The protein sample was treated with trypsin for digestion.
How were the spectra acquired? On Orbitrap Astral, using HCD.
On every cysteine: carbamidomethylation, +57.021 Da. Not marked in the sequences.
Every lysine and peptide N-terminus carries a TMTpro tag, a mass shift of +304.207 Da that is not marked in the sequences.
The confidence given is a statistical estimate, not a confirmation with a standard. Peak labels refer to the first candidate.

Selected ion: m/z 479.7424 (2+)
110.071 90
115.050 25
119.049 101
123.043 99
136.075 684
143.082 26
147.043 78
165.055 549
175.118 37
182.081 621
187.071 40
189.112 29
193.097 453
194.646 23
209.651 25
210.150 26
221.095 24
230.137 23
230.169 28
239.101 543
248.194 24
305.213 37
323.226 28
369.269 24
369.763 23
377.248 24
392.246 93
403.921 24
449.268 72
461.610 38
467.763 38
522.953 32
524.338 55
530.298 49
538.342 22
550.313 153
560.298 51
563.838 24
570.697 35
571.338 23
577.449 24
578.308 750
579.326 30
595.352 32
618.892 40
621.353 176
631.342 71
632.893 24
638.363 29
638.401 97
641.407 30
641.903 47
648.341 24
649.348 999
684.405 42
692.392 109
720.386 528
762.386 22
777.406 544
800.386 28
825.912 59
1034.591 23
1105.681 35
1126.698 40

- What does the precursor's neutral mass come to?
  Mass (neutral) 957.470 Da, computed as (m/z − 1.00728) × 2.

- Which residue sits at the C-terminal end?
  Y, tyrosine.

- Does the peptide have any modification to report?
  Nope.

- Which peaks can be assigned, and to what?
  136.075 -> imm Y, 143.082 -> AA internal, 182.081 -> y1, 187.071 -> GE internal, 239.101 -> y2, 305.213 -> tag ion, 392.246 -> b1, 449.268 -> b2, 550.313 -> a3, 560.298 -> b3-H2O, 578.308 -> b3, 621.353 -> a4, 631.342 -> b4-H2O, 649.348 -> b4, 692.392 -> a5, 720.386 -> b5, 777.406 -> b6

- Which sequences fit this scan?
  SGEAAGY, probability 0.98

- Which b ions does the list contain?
  b1, b2, b3, b4, b5 and b6.

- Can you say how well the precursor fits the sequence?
  We calculate m/z 479.7437, so the error is -2.7 ppm.

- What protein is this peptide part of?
  Glutathione hydrolase 5 proenzyme (GGT5, P36269), residues 580 to 586.

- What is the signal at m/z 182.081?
  The signal at m/z 182.081 is annotated y1: the last residue (Y), charge 1+.